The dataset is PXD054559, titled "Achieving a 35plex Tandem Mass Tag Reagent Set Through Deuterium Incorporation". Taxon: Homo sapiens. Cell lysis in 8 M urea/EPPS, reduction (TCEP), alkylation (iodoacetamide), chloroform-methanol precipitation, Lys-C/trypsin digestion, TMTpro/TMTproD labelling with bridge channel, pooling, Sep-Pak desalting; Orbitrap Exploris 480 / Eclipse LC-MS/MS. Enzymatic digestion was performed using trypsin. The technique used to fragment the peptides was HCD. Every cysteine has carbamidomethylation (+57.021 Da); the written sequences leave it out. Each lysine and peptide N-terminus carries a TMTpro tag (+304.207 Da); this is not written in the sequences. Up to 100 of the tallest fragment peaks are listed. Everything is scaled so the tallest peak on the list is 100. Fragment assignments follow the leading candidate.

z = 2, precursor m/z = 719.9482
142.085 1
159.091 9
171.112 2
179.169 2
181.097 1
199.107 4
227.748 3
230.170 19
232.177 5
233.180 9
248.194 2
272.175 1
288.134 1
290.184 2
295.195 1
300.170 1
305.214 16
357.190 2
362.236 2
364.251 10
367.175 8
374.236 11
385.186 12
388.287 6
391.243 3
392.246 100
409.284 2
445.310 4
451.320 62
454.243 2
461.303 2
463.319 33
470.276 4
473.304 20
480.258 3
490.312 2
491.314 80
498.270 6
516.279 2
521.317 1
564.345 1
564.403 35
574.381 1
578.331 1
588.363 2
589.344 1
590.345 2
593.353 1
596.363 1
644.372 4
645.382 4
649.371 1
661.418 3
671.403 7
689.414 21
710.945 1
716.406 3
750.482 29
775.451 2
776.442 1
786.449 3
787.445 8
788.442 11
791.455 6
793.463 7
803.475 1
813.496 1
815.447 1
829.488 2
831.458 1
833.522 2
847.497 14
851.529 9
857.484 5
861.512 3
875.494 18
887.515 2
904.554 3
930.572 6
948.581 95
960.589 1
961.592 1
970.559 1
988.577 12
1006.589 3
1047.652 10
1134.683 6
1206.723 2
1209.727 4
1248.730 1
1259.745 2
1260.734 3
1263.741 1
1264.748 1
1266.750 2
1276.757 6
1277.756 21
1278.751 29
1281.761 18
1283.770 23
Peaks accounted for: 159.091 is Imm-W, 171.112 is int(PT-CO), 181.097 is int(PT-H2O), 199.107 is int(PT), 272.175 is int(WL-CO), 288.134 is int(TW), 300.170 is int(WL), 305.214 is tag ion, 364.251 is a1, 367.175 is int(PTW-H2O), 385.186 is int(PTW), 392.246 is b1, 451.320 is y1, 463.319 is a2, 473.304 is b2-H2O, 491.314 is b2, 498.270 is int(PTWL), 564.403 is y2, 588.363 is b3, 661.418 is a4, 671.403 is b4-H2O, 689.414 is b4, 710.945 is prec-H2O^2, 750.482 is y3, 833.522 is y4-H2O, 847.497 is a5, 851.529 is y4, 857.484 is b5-H2O, 875.494 is b5, 930.572 is y5-H2O, 948.581 is y5, 960.589 is a6, 961.592 is a6 M+1, 970.559 is b6-H2O, 988.577 is b6, 1047.652 is y6
Best match: SVPTWLK, probability 0.99
Mods: only the fixed ones | Theoretical neutral mass: 1437.8841 Da | Mass error: -1.6 ppm | Matched intensity: 69% | Measured neutral mass: 1437.882 Da | Order taken from the database: none